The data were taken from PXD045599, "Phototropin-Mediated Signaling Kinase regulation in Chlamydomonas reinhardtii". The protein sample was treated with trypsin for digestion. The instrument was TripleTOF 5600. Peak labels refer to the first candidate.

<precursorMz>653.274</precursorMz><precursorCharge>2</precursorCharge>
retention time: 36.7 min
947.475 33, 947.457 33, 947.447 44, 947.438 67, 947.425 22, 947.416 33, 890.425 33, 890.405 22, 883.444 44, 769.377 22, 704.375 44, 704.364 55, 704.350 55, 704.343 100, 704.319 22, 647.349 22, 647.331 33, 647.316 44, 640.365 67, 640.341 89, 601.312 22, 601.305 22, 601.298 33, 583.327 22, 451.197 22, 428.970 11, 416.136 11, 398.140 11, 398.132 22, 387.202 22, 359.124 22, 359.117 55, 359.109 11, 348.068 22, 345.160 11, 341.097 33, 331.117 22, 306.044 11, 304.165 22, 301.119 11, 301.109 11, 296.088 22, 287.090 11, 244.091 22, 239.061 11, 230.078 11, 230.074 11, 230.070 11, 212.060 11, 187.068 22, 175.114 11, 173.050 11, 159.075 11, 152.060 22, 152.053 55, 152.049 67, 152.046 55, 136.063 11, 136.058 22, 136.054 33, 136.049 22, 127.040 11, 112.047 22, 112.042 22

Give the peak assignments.
304.165 (y2 +ER), 451.197 (y3 +M(ox)), 647.316 (y5 +PV), 704.343 (y6 +G), 890.405 (y8 +GE), 947.425 (y9 +G), 230.078 (b3 +N(deam)GG), 359.117 (b4 +E), 416.136 (b5 +G), 640.341 (y6-CH4SO), 398.132 (b5-H2O)

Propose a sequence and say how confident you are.
N(deam)GGEGGEGPVM(ox)ER
Posterior probability: 0.98